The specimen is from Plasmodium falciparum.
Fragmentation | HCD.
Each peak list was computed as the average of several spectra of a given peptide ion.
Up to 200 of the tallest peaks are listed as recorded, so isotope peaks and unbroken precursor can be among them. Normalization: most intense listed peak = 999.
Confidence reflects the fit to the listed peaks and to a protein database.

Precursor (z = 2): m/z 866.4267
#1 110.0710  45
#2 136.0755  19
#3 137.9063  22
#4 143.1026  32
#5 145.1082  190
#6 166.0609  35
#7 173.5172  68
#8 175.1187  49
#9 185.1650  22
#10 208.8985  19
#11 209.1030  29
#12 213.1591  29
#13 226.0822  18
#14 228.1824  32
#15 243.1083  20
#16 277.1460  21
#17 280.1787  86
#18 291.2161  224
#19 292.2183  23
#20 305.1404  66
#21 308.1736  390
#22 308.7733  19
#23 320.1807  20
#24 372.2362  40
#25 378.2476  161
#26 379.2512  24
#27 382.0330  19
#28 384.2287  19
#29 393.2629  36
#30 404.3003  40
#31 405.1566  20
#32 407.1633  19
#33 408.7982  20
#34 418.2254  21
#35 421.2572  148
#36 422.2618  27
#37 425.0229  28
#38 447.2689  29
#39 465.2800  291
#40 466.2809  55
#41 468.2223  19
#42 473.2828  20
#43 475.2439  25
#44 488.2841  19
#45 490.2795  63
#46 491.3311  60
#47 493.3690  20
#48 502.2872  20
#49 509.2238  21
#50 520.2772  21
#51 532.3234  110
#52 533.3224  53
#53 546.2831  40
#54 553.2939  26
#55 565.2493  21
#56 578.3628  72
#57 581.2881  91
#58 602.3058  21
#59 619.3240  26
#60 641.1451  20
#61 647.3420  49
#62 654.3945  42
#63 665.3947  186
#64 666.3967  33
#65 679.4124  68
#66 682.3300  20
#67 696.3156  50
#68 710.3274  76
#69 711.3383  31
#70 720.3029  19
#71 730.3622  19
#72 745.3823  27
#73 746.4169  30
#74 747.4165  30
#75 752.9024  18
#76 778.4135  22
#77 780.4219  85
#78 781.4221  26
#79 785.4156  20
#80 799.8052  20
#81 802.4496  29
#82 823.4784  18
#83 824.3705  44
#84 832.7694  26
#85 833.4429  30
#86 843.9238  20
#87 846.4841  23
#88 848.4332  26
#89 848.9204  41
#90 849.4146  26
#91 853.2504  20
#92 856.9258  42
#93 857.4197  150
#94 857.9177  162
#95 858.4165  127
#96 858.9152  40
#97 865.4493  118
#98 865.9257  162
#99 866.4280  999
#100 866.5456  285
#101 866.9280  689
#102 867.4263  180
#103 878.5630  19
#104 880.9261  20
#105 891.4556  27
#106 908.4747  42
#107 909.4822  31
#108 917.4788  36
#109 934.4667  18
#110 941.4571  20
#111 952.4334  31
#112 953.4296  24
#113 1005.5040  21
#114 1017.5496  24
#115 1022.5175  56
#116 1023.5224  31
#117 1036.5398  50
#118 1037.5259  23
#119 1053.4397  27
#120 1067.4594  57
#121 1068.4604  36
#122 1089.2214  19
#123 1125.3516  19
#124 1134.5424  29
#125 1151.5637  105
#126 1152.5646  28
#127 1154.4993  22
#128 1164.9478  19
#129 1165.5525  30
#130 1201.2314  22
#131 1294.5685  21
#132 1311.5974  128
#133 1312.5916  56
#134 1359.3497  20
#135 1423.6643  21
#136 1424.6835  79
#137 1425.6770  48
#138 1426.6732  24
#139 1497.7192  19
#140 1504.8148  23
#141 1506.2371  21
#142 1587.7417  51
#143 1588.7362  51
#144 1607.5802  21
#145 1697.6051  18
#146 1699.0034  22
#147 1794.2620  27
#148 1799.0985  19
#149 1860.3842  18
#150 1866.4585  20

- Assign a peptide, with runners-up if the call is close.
  (+144.10)-YIC(+57.02)ENQDSISSK(+144.10)
Conf.: near certain
Competing matches: none

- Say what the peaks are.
  291.2161 = y1, 378.2476 = y2, 465.2800 = y3, 578.3628 = y4, 665.3947 = y5, 780.4219 = y6, 908.4747 = y7, 1022.5175 = y8, 1151.5637 = y9, 1311.5974 = y10, 1424.6835 = y11, 308.1736 = b1, 421.2572 = b2, 581.2881 = b3, 710.3274 = b4, 824.3705 = b5, 952.4334 = b6, 1067.4594 = b7, 1154.4993 = b8, 447.2689 = y3-H2O, 891.4556 = y7-NH3, 1005.5040 = y8-NH3, 1134.5424 = y9-NH3, 1294.5685 = y10-NH3, 280.1787 = a1, 393.2629 = a2, 553.2939 = a3, 682.3300 = a4, 857.4197 = prec-H2O++, 866.4280 = prec++, 243.1083 = internal NQ, 136.0755 = Imm-Y, 145.1082 = whole tag, 292.2183 = y1 iso1, 379.2512 = y2 iso1, 422.2618 = b2 iso1, 466.2809 = y3 iso1, 666.3967 = y5 iso1, 711.3383 = b4 iso1, 781.4221 = y6 iso1, 857.9177 = prec-H2O++ iso1, 858.4165 = prec-H2O++ iso2, 858.9152 = prec-H2O++ iso3, 866.9280 = prec++ iso1, 867.4263 = prec++ iso2, 909.4822 = y7 iso1, 953.4296 = b6 iso1, 1023.5224 = y8 iso1, 1068.4604 = b7 iso1, 1152.5646 = y9 iso1, 1312.5916 = y10 iso1, 1425.6770 = y11 iso1, 1426.6732 = y11 iso2

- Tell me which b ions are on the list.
  b1, b2, b3, b4, b5, b6, b7 and b8.

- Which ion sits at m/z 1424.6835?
  At m/z 1424.6835 the ion is y11, which denotes the last 11 residues (ICENQDSISSK), charge 1+.

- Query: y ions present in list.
  y1, y2, y3, y4, y5, y6, y7, y8, y9, y10 and y11.